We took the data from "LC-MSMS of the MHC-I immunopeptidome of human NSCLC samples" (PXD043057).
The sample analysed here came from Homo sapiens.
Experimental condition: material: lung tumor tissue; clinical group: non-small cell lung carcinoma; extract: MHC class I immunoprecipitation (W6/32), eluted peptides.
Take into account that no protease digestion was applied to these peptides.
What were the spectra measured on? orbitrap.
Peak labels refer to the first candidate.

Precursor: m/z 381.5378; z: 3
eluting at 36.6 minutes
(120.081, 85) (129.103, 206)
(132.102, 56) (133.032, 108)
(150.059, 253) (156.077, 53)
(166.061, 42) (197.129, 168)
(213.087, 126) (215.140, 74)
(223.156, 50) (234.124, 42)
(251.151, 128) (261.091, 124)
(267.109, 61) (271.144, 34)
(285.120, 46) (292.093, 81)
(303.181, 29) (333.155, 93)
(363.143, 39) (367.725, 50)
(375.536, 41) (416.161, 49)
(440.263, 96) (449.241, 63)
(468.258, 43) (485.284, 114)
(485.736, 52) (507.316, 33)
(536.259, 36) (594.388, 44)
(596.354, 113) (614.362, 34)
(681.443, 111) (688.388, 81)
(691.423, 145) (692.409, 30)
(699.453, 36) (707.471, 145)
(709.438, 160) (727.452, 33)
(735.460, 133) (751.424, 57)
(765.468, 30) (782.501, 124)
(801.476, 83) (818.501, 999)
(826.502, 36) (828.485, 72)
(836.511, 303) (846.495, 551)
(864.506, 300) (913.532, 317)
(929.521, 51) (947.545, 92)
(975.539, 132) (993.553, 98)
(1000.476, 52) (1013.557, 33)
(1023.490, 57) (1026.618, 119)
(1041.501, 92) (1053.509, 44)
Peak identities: 846.495 is b7-H2O, 836.511 is a7, 864.506 is b7, 150.059 is y1, 709.438 is b6-H2O, 975.539 is b8-H2O, 261.091 is y2-H2O, 596.354 is b5-H2O, 993.553 is b8, 215.140 is a2, 416.161 is y3, 468.258 is b4-H2O, 375.536 is p-H2O^3, 699.453 is a6, 614.362 is b5, 727.452 is b6, 1013.557 is y8
Proposed sequence: ELRSKLHEM
Confidence in the match: very high, 99%
Mods: none; Formula: C48H83N15O15S; Monoisotopic mass: 1141.5914 Da; Cleavages seen: 5 of 8; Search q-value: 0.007; Order not shown by the fragments: L2-K5